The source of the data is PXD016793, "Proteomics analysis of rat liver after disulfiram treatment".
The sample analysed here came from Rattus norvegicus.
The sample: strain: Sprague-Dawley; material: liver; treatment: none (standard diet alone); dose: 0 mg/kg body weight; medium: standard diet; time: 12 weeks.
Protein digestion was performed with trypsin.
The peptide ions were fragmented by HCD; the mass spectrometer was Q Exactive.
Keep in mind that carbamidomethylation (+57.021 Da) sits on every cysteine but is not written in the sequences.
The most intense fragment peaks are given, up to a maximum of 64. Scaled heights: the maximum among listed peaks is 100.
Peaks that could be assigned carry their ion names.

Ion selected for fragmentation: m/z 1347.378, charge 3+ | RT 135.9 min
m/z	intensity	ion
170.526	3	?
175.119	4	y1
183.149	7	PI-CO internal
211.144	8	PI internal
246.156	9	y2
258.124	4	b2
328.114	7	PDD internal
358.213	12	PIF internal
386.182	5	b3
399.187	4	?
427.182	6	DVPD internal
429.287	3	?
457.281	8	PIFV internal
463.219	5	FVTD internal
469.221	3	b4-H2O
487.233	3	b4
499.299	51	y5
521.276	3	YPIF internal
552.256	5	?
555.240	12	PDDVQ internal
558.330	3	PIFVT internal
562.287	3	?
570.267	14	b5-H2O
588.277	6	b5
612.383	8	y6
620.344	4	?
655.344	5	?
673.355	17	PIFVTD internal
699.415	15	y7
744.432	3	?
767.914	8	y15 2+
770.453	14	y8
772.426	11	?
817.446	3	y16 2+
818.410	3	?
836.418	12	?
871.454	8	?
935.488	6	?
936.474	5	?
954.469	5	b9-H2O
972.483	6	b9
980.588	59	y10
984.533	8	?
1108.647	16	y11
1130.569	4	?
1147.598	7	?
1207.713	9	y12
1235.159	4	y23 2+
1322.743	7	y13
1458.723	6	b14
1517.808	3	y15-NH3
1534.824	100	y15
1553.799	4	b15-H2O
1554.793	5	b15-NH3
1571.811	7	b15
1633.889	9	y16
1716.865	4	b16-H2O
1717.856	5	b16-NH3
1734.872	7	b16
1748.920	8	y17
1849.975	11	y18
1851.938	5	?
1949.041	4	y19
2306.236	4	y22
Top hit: AWQTTPSTVSATNLIYPIFVTDVPDDVQPIASLPGVAR (prob. 99%)
PTMs: none | Chemical formula: C184H287N45O57 | Share of listed intensity explained: 84% | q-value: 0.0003 | Protein: Delta-aminolevulinic acid dehydratase (Alad, P06214) | Position in protein: 18-55 | Residues the ladder does not order: A1-W2, P6-V9, S10-L14, P17-F19, P24-D25, P29-I30, P34-V36